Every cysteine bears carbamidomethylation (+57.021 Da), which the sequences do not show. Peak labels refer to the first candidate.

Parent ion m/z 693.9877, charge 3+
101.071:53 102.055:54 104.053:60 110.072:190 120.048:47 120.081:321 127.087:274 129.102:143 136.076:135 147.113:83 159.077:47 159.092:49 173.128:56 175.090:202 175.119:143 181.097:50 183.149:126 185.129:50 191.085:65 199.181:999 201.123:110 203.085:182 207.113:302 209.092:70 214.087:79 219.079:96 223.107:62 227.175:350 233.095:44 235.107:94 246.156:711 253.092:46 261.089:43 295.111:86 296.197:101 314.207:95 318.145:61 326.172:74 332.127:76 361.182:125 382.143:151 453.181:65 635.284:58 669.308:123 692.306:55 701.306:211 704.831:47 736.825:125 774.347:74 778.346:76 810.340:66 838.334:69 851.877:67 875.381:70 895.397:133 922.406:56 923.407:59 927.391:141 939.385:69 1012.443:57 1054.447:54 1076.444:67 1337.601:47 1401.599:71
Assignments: 104.053 [imm. M], 110.072 [imm. H], 120.081 [imm. F], 173.128 [int(LS-CO)], 175.119 [y1], 181.097 [y3++], 191.085 [int(M[Oxidation]A-CO)], 199.181 [a2], 201.123 [int(LS)], 207.113 [int(SF-CO)], 219.079 [int(M[Oxidation]A)], 227.175 [b2], 235.107 [int(SF)], 246.156 [y2], 253.092 [int(DH)], 295.111 [int(FM[Oxidation])], 296.197 [b3-H2O], 314.207 [b3], 326.172 [int(PID)], 361.182 [y3], 382.143 [int(SFM[Oxidation])], 453.181 [int(SFM[Oxidation]A)], 669.308 [y12-CH4SO++], 692.306 [y12-H2O++], 701.306 [y12++], 736.825 [y13++], 778.346 [y14-CH4SO++], 810.340 [y14++], 838.334 [y7], 851.877 [b15-NH3++], 875.381 [y8-CH4SO], 895.397 [y16-CH4SO++], 927.391 [y16++], 939.385 [y8], 1012.443 [y9-CH4SO], 1076.444 [y9], 1337.601 [y12-CH4SO], 1401.599 [y12]
Proposed sequence: LLSFM[Oxidation]APIDHTTM[Oxidation]NDDAR 99%
PTMs: oxidation on M5 and oxidation on M13
Theoretical neutral mass: 2078.9401 Da
Precursor error: +0.5 ppm
Share of listed intensity explained: 72%
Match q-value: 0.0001
Protein match: Protein AATF (AATF, Q9NY61)
Location: 523-540
Measured neutral mass: 2078.941 Da

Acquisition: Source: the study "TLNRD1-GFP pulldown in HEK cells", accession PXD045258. Species sampled: Homo sapiens. Conditions of this sample: strain: HEK293T; material: cell lysate; genotype: transient expression of GFP; treatment: GFP bait (control); medium: DMEM with 10% fetal bovine serum; extract: GFP-Trap pulldown. Protease used: trypsin. Fragmentation by HCD; spectra measured on Orbitrap Fusion Lumos.